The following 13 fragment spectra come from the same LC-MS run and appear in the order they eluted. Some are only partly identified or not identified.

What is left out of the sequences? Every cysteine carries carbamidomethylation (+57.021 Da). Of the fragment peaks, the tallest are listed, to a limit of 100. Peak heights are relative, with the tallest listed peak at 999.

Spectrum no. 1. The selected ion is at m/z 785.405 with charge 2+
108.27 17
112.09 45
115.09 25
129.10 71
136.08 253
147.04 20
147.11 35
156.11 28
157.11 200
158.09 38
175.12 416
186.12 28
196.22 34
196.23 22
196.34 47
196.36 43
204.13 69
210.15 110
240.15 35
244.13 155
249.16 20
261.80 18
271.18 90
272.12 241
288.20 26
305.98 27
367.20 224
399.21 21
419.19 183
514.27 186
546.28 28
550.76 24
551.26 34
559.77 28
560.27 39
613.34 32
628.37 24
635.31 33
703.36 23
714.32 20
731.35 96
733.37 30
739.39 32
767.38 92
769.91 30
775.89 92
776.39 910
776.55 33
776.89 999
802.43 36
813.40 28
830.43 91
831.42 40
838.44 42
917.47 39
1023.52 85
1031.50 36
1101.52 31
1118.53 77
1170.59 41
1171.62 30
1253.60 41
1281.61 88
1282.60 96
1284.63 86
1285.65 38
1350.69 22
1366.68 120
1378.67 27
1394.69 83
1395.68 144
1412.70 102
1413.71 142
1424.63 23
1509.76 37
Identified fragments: [(776.89, "parent-17^2 13C"), (776.39, "parent-17^2"), (175.12, "y1"), (136.08, "immonium Y"), (157.11, "y1-18"), (1395.68, "y12-17"), (1413.71, "y12 13C"), (1366.68, "a12"), (1412.70, "y12"), (731.35, "b6"), (1282.60, "b11 13C"), (775.89, "parent-18^2"), (830.43, "b7"), (271.18, "y2-17"), (1281.61, "b11"), (1284.63, "y11"), (1023.52, "y9"), (1394.69, "b12"), (1118.53, "b10"), (112.09, "immonium R-17"), (838.44, "y7"), (1170.59, "y10"), (1253.60, "a11"), (917.47, "b8"), (560.27, "b10^2 13C"), (158.09, "y1-17"), (802.43, "a7"), (1031.50, "b9"), (551.26, "b10-17^2"), (635.31, "y5-17"), (739.39, "y6"), (1101.52, "b10-17"), (546.28, "b4"), (559.77, "b10^2"), (813.40, "b7-17"), (288.20, "y2"), (550.76, "b10-18^2"), (703.36, "a6"), (399.21, "b3"), (714.32, "b6-17")]
Best match: RQNFGQVSNSYIR at M+1
Chance of being right: 99%
PTMs: none | Residues whose order the peaks leave open: G5-Q6

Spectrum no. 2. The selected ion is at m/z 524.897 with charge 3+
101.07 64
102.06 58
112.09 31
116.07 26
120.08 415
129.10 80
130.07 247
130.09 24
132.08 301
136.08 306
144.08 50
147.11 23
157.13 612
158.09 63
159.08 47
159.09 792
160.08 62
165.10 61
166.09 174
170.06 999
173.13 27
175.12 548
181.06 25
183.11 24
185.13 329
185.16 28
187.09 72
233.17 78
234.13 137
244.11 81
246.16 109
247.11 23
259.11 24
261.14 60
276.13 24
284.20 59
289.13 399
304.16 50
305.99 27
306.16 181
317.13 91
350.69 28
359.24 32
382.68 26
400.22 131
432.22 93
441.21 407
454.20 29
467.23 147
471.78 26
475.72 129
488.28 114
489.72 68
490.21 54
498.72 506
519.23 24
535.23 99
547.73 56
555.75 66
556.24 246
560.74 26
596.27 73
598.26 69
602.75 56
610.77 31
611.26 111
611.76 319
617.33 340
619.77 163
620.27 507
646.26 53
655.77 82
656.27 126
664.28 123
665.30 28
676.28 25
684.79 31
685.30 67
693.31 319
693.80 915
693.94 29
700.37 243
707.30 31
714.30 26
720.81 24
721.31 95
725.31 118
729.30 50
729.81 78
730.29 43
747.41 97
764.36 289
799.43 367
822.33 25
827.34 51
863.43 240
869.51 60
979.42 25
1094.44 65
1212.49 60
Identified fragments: [(693.80, "y10^2"), (159.09, "immonium W"), (175.12, "y1"), (620.27, "y9^2"), (498.72, "y7^2"), (120.08, "immonium F"), (441.21, "y6^2"), (611.76, "y9-17^2"), (136.08, "immonium Y"), (556.24, "y8^2"), (306.16, "a2"), (467.23, "y3"), (725.31, "y5"), (611.26, "y9-18^2"), (596.27, "y4"), (489.72, "y7-18^2"), (1094.44, "y8-17"), (101.07, "immonium Q"), (158.09, "y1-17"), (102.06, "immonium E"), (547.73, "y8-17^2"), (490.21, "y7-17^2"), (304.16, "y2"), (112.09, "immonium R-17"), (707.30, "y5-18"), (684.79, "y10-18^2"), (979.42, "y7-17"), (276.13, "int(FQ)")]
Best match: WFQN[Deamidated]DREEYER
Chance of being right: 99%
PTMs: deamidation on N4 | Residues whose order the peaks leave open: none

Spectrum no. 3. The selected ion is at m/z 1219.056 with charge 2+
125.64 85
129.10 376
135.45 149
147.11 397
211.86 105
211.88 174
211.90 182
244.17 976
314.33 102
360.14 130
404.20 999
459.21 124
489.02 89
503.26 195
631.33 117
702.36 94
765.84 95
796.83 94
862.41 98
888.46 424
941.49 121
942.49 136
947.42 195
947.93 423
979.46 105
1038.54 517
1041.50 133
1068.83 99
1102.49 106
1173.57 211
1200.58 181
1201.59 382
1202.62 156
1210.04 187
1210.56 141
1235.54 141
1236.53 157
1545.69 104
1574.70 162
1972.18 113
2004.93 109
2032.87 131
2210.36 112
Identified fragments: [(404.20, "y3"), (244.17, "y2"), (147.11, "y1"), (1201.59, "b10 13C"), (129.10, "y1-18"), (503.26, "y4"), (1200.58, "b10"), (1236.53, "y11 13C"), (1235.54, "y11"), (942.49, "b8 13C"), (360.14, "int(CAQ)"), (459.21, "int(VCAQ)"), (941.49, "b8"), (631.33, "y5"), (862.41, "y7"), (702.36, "y6")]
Best match: LSNIDRNQCVGCGVCAQVCPK at M+2
Chance of being right: 55%
Not ruled out: LSNIDRN[Deamidated]QCVGCGVCAQVCPK at M+1 - 25%; LSNIDRNQ[Deamidated]CVGCGVCAQVCPK at M+1 - 5%

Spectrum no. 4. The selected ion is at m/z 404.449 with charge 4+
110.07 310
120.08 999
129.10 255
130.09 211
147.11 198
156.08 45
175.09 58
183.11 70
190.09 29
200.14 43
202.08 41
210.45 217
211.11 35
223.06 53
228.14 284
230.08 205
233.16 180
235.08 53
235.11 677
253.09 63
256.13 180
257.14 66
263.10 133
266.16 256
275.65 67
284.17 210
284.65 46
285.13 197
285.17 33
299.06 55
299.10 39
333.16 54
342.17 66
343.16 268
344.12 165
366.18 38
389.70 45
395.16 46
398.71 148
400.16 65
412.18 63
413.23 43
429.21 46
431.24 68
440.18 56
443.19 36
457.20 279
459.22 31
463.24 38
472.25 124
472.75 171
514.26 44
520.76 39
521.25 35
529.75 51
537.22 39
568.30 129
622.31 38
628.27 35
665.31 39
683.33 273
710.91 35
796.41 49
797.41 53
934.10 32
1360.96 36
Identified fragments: [(120.08, "immonium F"), (235.11, "int(DF-28)"), (110.07, "immonium H"), (228.14, "b2"), (457.20, "b4"), (683.33, "y5"), (343.16, "b3"), (266.16, "y2-18"), (129.10, "y1-18"), (130.09, "y1-17"), (284.17, "y2"), (230.08, "int(ND)"), (147.11, "y1"), (285.13, "int(HF)"), (472.75, "y7^2 13C"), (344.12, "int(NDN)"), (398.71, "y6^2"), (263.10, "int(DF)"), (568.30, "y4"), (472.25, "y7^2"), (431.24, "y3"), (342.17, "y5^2"), (257.14, "int(HF-28)"), (400.16, "int(DHF)"), (253.09, "int(DH)"), (440.18, "b4-17"), (333.16, "y5-18^2"), (797.41, "y6 13C"), (529.75, "y8^2"), (796.41, "y6"), (429.21, "a4"), (284.65, "y4^2"), (389.70, "y6-18^2"), (413.23, "y3-18"), (200.14, "a2"), (202.08, "int(ND-28)"), (665.31, "y5-18"), (520.76, "y8-18^2"), (537.22, "int(DHFH)"), (366.18, "int(LDH)"), (463.24, "y7-18^2"), (521.25, "y8-17^2"), (211.11, "b2-17")]
Best match: INDNVDFLDHFHK at M+1
Chance of being right: 99%
PTMs: none | Residues whose order the peaks leave open: I1-N2

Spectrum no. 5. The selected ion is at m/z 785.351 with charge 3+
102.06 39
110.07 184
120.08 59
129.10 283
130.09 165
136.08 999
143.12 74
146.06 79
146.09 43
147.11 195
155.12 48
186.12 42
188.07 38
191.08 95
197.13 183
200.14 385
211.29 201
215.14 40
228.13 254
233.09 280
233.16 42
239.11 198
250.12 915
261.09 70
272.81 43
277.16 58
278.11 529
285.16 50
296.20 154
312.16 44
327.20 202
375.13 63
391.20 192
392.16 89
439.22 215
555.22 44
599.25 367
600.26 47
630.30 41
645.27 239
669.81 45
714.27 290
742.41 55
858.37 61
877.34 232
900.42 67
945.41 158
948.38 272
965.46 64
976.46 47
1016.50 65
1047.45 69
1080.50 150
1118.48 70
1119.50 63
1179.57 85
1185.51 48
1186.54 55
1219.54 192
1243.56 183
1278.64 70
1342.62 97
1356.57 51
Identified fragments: [(136.08, "immonium Y"), (250.12, "a2"), (278.11, "b2"), (599.25, "y4"), (714.27, "y5"), (129.10, "y1-18"), (948.38, "y7"), (877.34, "y6"), (439.22, "y3"), (239.11, "int(TH)"), (147.11, "y1"), (391.20, "int(NYL)"), (1219.54, "y10"), (110.07, "immonium H"), (130.09, "y1-17"), (392.16, "b3"), (261.09, "b2-17"), (1118.48, "y9"), (1047.45, "y8"), (375.13, "b3-17"), (277.16, "int(YL)"), (1356.57, "y11"), (555.22, "b4"), (102.06, "immonium E")]
Best match: NYNYLIDTHTAVAYN[Deamidated]CYEK at M+1
Chance of being right: 75%

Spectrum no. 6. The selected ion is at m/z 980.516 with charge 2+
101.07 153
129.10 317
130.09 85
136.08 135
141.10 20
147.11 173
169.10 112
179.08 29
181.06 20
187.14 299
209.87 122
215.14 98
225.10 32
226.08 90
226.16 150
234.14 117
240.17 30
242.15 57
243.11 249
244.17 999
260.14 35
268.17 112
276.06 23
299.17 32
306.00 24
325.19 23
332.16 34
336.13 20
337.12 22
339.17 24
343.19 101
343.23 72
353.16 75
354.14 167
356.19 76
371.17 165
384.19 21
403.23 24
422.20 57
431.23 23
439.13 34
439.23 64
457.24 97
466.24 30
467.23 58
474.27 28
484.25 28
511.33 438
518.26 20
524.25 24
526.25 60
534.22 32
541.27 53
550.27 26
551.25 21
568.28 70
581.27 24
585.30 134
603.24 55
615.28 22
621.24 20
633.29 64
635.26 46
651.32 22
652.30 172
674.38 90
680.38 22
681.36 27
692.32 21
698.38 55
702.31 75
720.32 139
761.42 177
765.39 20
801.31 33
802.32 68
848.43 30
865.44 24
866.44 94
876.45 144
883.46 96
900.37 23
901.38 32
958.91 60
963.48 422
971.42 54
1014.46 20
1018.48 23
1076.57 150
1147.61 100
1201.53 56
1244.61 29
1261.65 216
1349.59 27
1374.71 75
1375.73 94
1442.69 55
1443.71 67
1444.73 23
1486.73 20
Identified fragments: [(244.17, "y2"), (511.33, "y5"), (963.48, "y9"), (129.10, "y1-18"), (187.14, "a2"), (243.11, "int(QN)"), (1261.65, "y12"), (761.42, "y7"), (147.11, "y1"), (371.17, "int(QNQ)"), (101.07, "immonium Q"), (1076.57, "y10"), (226.16, "y2-18"), (876.45, "y8"), (136.08, "immonium Y"), (585.30, "b5"), (268.17, "int(PAV)"), (169.10, "int(PA)"), (343.19, "b3"), (1147.61, "y11"), (215.14, "b2"), (457.24, "b4"), (883.46, "b8"), (866.44, "b8-17"), (674.38, "y6"), (130.09, "y1-17"), (356.19, "int(IQN)"), (1374.71, "y13"), (343.23, "y3"), (568.28, "b5-17"), (439.23, "b4-18"), (242.15, "int(IQ)"), (698.38, "b6"), (332.16, "int(YPA)"), (299.17, "int(LNA)"), (1244.61, "y12-17"), (484.25, "int(IQNQ)"), (681.36, "b6-17"), (865.44, "b8-18"), (431.23, "int(YPAV)"), (325.19, "b3-18"), (680.38, "b6-18"), (141.10, "int(PA-28)")]
Best match: TIQNQLNAISN[Deamidated]SYPAVPK at M+1
Chance of being right: 90%
PTMs: deamidation on N11 | Residues whose order the peaks leave open: T1-I2, P14-A15

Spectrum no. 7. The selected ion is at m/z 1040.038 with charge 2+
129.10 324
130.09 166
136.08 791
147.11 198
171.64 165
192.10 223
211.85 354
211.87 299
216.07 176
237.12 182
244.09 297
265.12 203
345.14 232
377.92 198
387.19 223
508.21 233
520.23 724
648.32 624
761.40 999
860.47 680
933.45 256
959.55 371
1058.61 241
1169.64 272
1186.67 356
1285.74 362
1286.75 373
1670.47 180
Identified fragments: [(761.40, "y6"), (136.08, "immonium Y"), (520.23, "y4"), (860.47, "y7"), (648.32, "y5"), (1286.75, "y11 13C"), (959.55, "y8"), (1285.74, "y11"), (1186.67, "y10"), (129.10, "y1-18"), (244.09, "int(QD)"), (1169.64, "y10-17"), (1058.61, "y9"), (508.21, "b4"), (345.14, "int(TQD)"), (387.19, "y3-18"), (265.12, "b2"), (147.11, "y1"), (237.12, "a2"), (130.09, "y1-17")]
Best match: YTQDN[Deamidated]GIVQVVVLKDEEK at M+1
Chance of being right: 85%
PTMs: deamidation on N5 | Residues whose order the peaks leave open: Y1-T2, Q3-D4, N5-I7, D15-E17

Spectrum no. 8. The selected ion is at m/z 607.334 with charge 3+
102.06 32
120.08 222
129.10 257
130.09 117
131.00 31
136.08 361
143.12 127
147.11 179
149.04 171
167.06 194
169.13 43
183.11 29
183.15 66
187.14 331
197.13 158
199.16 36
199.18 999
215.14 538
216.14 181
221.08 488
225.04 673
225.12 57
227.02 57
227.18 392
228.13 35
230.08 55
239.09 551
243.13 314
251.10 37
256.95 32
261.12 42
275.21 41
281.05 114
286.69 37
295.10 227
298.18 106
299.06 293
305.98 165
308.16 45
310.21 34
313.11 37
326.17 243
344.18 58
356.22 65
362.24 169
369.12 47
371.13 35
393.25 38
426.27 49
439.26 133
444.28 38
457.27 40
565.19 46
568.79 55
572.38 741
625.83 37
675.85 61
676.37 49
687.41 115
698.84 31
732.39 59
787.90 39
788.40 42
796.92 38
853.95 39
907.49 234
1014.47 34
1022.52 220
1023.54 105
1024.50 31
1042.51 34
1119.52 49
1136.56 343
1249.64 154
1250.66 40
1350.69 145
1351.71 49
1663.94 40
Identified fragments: [(199.18, "a2"), (572.38, "y5"), (227.18, "b2"), (136.08, "immonium Y"), (1136.56, "y10"), (129.10, "y1-18"), (326.17, "int(DPI)"), (907.49, "y8"), (1022.52, "y9"), (147.11, "y1"), (362.24, "y3"), (1249.64, "y11"), (1350.69, "y12"), (130.09, "y1-17"), (687.41, "y6"), (298.18, "int(PIS)"), (356.22, "b3"), (675.85, "y12^2"), (732.39, "y13^2"), (344.18, "int(ELT)"), (568.79, "y10^2"), (1119.52, "y10-17"), (788.40, "y14-17^2"), (275.21, "y2"), (787.90, "y14-18^2"), (796.92, "y14^2"), (286.69, "y5^2"), (102.06, "immonium E")]
Best match: ILELTLNN[Deamidated]GYDPISKK at M+1
Chance of being right: 90%
PTMs: deamidation on N8 | Residues whose order the peaks leave open: G9-Y10, P12-I13

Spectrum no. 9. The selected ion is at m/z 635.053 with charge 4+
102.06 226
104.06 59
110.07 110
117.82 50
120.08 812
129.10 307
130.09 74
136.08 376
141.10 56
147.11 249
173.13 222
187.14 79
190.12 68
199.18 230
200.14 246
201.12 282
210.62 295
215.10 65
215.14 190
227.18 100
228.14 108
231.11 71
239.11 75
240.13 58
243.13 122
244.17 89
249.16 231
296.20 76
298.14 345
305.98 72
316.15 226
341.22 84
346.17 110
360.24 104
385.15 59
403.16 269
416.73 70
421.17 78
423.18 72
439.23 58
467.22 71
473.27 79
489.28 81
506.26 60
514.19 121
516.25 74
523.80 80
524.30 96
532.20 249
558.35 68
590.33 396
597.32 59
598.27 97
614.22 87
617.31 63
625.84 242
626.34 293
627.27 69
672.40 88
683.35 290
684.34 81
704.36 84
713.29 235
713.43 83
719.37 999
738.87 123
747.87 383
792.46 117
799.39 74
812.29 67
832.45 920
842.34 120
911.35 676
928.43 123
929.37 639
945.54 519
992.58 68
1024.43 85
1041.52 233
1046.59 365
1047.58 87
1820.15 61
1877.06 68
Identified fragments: [(719.37, "y6"), (832.45, "y7"), (120.08, "immonium F"), (911.35, "b8-18"), (929.37, "b8"), (945.54, "y8"), (590.33, "y5"), (747.87, "y13^2"), (1046.59, "y9"), (129.10, "y1-18"), (626.34, "y11^2 13C"), (683.35, "y12^2"), (201.12, "a2"), (147.11, "y1"), (625.84, "y11^2"), (713.29, "b6"), (199.18, "int(LI-28)"), (102.06, "immonium E"), (215.14, "int(TL)"), (738.87, "y13-18^2"), (243.13, "int(IE)"), (842.34, "b7"), (110.07, "immonium H"), (360.24, "y3"), (227.18, "int(LI)"), (598.27, "b5"), (524.30, "y9^2 13C"), (1024.43, "b9-18"), (489.28, "y4"), (523.80, "y9^2"), (187.14, "int(TL-28)"), (473.27, "y8^2"), (421.17, "int(N[Deamidated]GFT)"), (239.11, "int(TH)"), (130.09, "y1-17"), (467.22, "b4"), (416.73, "y7^2"), (597.32, "y10^2"), (439.23, "a4")]
Best match: VETHMDESIEN[Deamidated]GFTLIETEGRK at M+1
Chance of being right: 90%
PTMs: deamidation on N11 | Residues whose order the peaks leave open: V1-H4, G20-R21

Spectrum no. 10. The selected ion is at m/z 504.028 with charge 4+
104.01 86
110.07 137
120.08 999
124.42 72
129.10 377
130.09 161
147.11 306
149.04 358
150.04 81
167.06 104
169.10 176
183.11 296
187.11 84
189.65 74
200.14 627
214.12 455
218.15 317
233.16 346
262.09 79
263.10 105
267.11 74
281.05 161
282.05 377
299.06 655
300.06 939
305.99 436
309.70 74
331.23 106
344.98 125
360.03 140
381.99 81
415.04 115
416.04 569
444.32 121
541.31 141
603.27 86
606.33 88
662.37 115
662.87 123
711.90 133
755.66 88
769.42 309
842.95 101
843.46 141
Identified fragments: [(120.08, "immonium F"), (200.14, "y2-18"), (214.12, "b2"), (129.10, "y1-18"), (218.15, "y2"), (769.42, "y13^2"), (147.11, "y1"), (130.09, "y1-17"), (843.46, "y14^2 13C"), (541.31, "y9^2"), (110.07, "immonium H"), (711.90, "y12^2"), (662.87, "b11^2 13C"), (444.32, "y4"), (662.37, "b11^2"), (331.23, "y3"), (842.95, "y14^2")]
Best match: VNLFDVIEHKQEDILAK at M+2
Chance of being right: 99%
PTMs: none | Residues whose order the peaks leave open: V1-N2, V6-E8, H9-Q11, E12-D13

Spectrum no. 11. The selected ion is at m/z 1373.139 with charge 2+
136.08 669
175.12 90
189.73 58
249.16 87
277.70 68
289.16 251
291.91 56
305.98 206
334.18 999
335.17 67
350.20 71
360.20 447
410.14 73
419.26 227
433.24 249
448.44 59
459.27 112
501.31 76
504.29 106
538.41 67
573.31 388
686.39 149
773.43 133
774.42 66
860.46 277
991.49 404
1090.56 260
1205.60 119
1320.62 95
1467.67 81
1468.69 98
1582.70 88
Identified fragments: [(334.18, "b3"), (136.08, "immonium Y"), (360.20, "y3"), (991.49, "y9"), (573.31, "y5"), (860.46, "y8"), (1090.56, "y10"), (289.16, "y2"), (433.24, "int(GYIV)"), (686.39, "y6"), (773.43, "y7"), (1205.60, "y11"), (459.27, "y4"), (1468.69, "y13 13C"), (1320.62, "y12"), (175.12, "y1"), (1582.70, "y14"), (1467.67, "y13")]
Best match: IGYIVANGQMDDFDDVMSSLNVANR at M+1
Chance of being right: 90%
Not ruled out: IGYIVAN[Deamidated]GQMDDFDDVMSSLNVANR - 5%
PTMs: none | Residues whose order the peaks leave open: I1-Y3, I4-D11

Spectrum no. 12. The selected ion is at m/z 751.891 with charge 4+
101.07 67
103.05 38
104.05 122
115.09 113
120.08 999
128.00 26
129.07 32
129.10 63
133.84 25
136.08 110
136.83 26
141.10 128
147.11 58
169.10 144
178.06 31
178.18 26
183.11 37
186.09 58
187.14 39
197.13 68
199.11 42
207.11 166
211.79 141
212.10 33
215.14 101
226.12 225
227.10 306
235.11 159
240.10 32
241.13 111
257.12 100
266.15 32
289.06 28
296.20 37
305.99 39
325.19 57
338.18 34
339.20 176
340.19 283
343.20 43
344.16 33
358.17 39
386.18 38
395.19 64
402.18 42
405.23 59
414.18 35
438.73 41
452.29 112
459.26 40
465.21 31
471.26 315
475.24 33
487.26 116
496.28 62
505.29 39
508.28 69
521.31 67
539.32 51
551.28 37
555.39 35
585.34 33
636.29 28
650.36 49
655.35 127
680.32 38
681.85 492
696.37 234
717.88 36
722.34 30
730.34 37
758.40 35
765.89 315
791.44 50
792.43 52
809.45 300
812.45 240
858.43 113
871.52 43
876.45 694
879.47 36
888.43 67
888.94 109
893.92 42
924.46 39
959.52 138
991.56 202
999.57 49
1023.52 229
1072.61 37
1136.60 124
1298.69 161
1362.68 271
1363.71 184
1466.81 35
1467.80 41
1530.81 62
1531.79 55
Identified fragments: [(120.08, "immonium F"), (876.45, "y7"), (681.85, "y11^2"), (765.89, "y13^2"), (471.26, "b4"), (227.10, "int(PE)"), (809.45, "b7"), (340.19, "int(PEL)"), (1362.68, "y11"), (812.45, "y7-64"), (696.37, "b6"), (1023.52, "y8"), (226.12, "int(QP)"), (991.56, "b9-18"), (339.20, "int(PQI)"), (207.11, "int(SF-28)"), (1298.69, "y11-64"), (235.11, "int(SF)"), (169.10, "int(PA)"), (959.52, "y8-64"), (141.10, "int(PA-28)"), (655.35, "int(PAPELF)"), (1136.60, "y9"), (104.05, "immonium M"), (858.43, "y7-18"), (452.29, "int(PQII)"), (888.94, "y16^2 13C"), (215.14, "b2"), (257.12, "int(QQ)"), (508.28, "int(PAPEL)"), (197.13, "b2-18"), (101.07, "immonium Q"), (888.43, "y16^2"), (395.19, "int(PAPE)"), (129.10, "y1-18"), (1530.81, "y13"), (147.11, "y1"), (186.09, "int(AGG)"), (325.19, "b3-18"), (792.43, "b7-17"), (539.32, "int(PQIIS)"), (791.44, "b7-18"), (343.20, "b3"), (199.11, "int(PE-28)"), (438.73, "y7^2"), (358.17, "int(TQQ)"), (187.14, "a2"), (680.32, "y5"), (1072.61, "y9-64"), (730.34, "int(PVEEM[Oxidation]K)"), (551.28, "y4"), (266.15, "int(PAP)"), (129.07, "int(AG)")]
Best match: LTQQPQIISFAGGMPAPELFPVEEM[Oxidation]KK at M+2
Chance of being right: 99%
PTMs: oxidation on M25 | Residues whose order the peaks leave open: L1-T2, P5-Q6, I8-A11, G12-M14, P15-A16, P17-E18, P21-V22, E24-K26

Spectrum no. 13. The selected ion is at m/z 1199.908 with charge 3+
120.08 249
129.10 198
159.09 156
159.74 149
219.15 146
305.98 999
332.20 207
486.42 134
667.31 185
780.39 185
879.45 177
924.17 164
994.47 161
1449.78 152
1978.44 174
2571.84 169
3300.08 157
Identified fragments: [(120.08, "immonium F"), (332.20, "b3"), (129.10, "y1-18"), (780.39, "y6"), (667.31, "y5"), (879.45, "y7"), (994.47, "y8")]
Best match: ALFVVNPNNPASIAM[Oxidation]DETSCNNLIDVIENYNK at M+2
Chance of being right: 50%

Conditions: This one is from Clostridioides difficile 630. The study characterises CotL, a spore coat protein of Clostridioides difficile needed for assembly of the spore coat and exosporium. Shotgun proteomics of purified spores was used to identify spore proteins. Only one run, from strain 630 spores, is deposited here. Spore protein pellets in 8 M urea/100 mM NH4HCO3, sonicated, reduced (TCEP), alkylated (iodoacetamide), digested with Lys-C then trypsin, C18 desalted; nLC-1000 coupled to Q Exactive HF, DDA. The sample: strain: 630; material: spores; extract: total spore proteins, urea 8 M. Digestion: trypsin. Spectra from Q Exactive HF, fragmentation method HCD.